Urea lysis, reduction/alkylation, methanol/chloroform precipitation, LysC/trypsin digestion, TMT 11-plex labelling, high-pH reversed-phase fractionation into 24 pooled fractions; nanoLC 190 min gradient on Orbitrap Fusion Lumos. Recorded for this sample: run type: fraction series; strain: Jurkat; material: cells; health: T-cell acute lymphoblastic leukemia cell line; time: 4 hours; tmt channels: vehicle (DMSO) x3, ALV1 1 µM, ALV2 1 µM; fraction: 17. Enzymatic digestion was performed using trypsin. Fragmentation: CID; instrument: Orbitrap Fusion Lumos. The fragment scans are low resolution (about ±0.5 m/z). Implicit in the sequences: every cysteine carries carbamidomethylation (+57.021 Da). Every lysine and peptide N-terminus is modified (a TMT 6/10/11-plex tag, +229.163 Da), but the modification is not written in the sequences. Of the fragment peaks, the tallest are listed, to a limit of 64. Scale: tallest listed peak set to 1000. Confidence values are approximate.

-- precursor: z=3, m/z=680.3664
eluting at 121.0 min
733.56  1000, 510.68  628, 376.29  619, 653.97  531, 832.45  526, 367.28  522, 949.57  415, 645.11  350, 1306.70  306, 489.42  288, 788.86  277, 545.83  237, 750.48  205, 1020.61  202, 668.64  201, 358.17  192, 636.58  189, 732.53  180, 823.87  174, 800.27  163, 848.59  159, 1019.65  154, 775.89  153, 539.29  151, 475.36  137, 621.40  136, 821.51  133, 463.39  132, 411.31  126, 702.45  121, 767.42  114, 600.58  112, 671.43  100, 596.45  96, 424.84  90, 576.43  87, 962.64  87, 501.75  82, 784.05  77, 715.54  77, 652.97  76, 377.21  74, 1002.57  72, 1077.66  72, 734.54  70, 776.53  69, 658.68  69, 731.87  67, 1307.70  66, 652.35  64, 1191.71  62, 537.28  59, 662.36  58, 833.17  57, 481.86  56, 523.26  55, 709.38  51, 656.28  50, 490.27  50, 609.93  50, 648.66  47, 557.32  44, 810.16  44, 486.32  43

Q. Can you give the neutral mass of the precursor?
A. It comes to 2038.077 Da, via (m/z − 1.00728) × 3.

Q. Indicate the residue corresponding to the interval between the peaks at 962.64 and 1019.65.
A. With a residue mass of 57.02, glycine (G) matches the gap of 57.01.

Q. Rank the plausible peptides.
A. EYVEAQAGNDPFLK
Est. probability: 99%

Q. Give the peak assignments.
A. 367.28 -> y4++; 376.29 -> y1+; 377.21 -> y1+ isotope; 411.31 -> b5++; 424.84 -> y5++; 475.36 -> b6++; 481.86 -> y6++; 489.42 -> y2+; 490.27 -> y2+ isotope; 510.68 -> y7++ or b7++; 539.29 -> b8++; 545.83 -> y8++; 596.45 -> b9++; 609.93 -> y9++; 621.40 -> b3+; 636.58 -> y3+; 645.11 -> b10-H2O++ or y10++; 653.97 -> b10++; 702.45 -> b11++; 715.54 -> y4-H2O+; 732.53 -> b4-H2O+; 733.56 -> y4+; 734.54 -> y4+ isotope; 750.48 -> b4+; 775.89 -> b12++; 821.51 -> b5+; 832.45 -> b13++; 848.59 -> y5+; 949.57 -> b6+; 962.64 -> y6+; 1019.65 -> y7+; 1020.61 -> b7+; 1077.66 -> b8+; 1191.71 -> b9+; 1306.70 -> b10+; 1307.70 -> b10+ isotope

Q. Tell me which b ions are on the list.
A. b3, b4, b5, b6, b7, b8, b9, b10, b11, b12 and b13.

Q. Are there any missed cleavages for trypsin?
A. There are none.

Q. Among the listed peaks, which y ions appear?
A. y1, y2, y3, y4, y5, y6, y7, y8 and y9.